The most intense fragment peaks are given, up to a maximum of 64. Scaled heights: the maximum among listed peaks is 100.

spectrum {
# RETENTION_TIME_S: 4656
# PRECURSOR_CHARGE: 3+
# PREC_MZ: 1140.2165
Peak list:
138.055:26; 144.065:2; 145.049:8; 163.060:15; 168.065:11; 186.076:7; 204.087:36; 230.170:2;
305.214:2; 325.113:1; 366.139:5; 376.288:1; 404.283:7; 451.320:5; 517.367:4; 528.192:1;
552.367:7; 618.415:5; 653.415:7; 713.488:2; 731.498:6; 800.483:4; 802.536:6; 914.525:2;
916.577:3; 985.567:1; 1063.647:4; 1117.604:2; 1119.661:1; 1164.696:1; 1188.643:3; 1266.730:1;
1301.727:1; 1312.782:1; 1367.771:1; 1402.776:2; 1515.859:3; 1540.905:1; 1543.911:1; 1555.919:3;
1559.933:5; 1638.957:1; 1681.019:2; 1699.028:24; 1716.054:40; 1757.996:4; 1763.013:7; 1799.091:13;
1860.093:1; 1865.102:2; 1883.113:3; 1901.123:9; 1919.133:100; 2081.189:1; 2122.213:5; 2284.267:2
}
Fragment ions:
ion	m/z
y_1 +K[+304.2071]	451.320
y_2 +T	552.367
y_3 +T	653.415
y_4 +F	800.483
y_5 +N	914.525
y_6 +A	985.567
y_9 +LTL	1312.782
b_1 +[+304.2071]-V	404.283
b_2 +L	517.367
b_3 +T	618.415
b_4 +L	731.498
b_5 +A	802.536
b_6 +N	916.577
b_7 +F	1063.647
b_8 +T	1164.696
b_4-H2O	713.488
a_1	376.288
HexNAc fragment	138.055
HexNAc fragment	144.065
HexNAc-2H2O	168.065
HexNAc-H2O	186.076
HexNAc	204.087
HexHexNAc	366.139
Hex2HexNAc	528.192
Y0	1716.054
Y1	1919.133
Y2	2122.213
Y3	2284.267
whole tag	305.214
Candidates:
  [+304.2071]-VLTLAN[+1702.5813]FTTK[+304.2071] (prob. 90%)
Modified residues: a TMTpro tag on the N-terminus, an N-glycan of composition HexNAc2Hex8 on N6 and a TMTpro tag on K10; Chemical formula: C131[13C]14H242N16[15N]4O71; Mass error: -0.4 ppm; Intensity explained: 72%; Protein's organism: Rattus norvegicus; Neutral mass: 3417.628 Da

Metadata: The sample was prepared from Rattus norvegicus. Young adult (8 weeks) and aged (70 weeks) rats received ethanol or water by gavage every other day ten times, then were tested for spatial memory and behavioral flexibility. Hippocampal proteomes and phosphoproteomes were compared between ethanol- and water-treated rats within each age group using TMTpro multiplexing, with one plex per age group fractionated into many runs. The protease here was trypsin. Spectrometer: Q Exactive HF.